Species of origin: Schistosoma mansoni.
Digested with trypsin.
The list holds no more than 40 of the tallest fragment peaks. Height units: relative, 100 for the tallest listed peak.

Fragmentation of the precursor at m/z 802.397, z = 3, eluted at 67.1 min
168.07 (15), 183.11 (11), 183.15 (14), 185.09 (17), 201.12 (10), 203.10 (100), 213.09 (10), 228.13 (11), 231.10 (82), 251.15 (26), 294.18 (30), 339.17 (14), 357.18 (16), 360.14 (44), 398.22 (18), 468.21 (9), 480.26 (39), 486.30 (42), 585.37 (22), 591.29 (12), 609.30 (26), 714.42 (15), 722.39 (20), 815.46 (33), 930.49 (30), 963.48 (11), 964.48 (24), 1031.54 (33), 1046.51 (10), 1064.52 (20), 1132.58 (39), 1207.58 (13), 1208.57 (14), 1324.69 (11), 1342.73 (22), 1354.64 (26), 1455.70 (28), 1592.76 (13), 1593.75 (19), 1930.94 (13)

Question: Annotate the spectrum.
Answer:
203.10 → a2
213.09 → b2-H2O
228.13 → int. VQ
231.10 → b2
251.15 → int. LH
294.18 → y2
339.17 → int. EVQ-H2O
357.18 → int. EVQ
360.14 → b3
480.26 → y3
591.29 → y4-H2O
609.30 → y4
722.39 → y5
963.48 → b16(2+)
964.48 → y7
1207.58 → y9
1354.64 → y10
1455.70 → y11
1592.76 → y12
1593.75 → y12 13C

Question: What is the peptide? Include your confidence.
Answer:
1. TEEVQLLHTFNENQIEWFK, 0.99

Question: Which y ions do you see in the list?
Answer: y2, y3, y4, y5, y7, y9, y10, y11 and y12.

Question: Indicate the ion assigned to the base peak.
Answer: The ion at m/z 203.10 is a2, corresponding to the first 2 residues (TE), charge 1+, minus CO.